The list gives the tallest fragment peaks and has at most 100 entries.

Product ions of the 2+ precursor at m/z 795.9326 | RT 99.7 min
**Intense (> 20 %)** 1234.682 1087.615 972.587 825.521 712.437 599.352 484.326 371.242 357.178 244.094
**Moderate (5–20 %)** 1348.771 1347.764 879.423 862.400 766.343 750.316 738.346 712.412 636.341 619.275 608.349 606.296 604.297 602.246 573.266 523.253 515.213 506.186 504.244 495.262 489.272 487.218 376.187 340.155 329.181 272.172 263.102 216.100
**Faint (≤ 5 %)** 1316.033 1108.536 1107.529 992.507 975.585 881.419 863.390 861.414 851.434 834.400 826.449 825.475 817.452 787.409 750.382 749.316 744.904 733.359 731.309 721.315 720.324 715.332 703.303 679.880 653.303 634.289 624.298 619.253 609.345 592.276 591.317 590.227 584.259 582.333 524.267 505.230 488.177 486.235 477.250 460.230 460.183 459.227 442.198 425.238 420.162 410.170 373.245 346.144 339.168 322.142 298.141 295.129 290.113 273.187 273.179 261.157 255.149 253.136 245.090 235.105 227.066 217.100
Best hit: NELFDFLIDIVPR
How sure: secure, 99%
Also possible: none in contention
Modified residues: none
Theoretical neutral mass: 1589.8453 Da
Observed mass: 1589.851 Da
Residues whose order the peaks leave open: N1-E2, P12-R13
Fragment matches: 599.352 [y5]; 712.437 [y6]; 825.521 [y7]; 1087.615 [y9]; 357.178 [b3]; 1234.682 [y10]; 972.587 [y8]; 484.326 [y4]; 244.094 [b2]; 371.242 [y3]; 272.172 [y2]; 1348.771 [y11+i]; 766.343 [b6]; 619.275 [b5]; 879.423 [b7]; 504.244 [b4]; 1347.764 [y11]; 216.100 [a2]; 602.246 [b5-NH3]; 329.181 [a3]; 340.155 [b3-NH3]; 376.187 [internal LFD]; 738.346 [a6]; 487.218 [b4-NH3]; 862.400 [b7-NH3]; 263.102 [internal FD]; 523.253 [internal LFDF]; 489.272 [internal DFLI]; 255.149 [y2-NH3]; 992.507 [b8]; 861.414 [b7-H2O]; 582.333 [y5-NH3]; 787.409 [parent-NH3^2]; 227.066 [b2-NH3]; 339.168 [b3-H2O]; 1108.536 [b9+i]; 749.316 [b6-NH3]; 1107.529 [b9]; 851.434 [a7]; 410.170 [internal FDF]; 425.238 [internal DIVP]; 505.230 [internal ELFD]; 486.235 [b4-H2O]

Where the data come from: Sample organism: Adineta vaga. The sample: material: whole animal soluble protein extract. Proteins were proteolysed with trypsin. For these measurements the instrument was timsTOF Pro.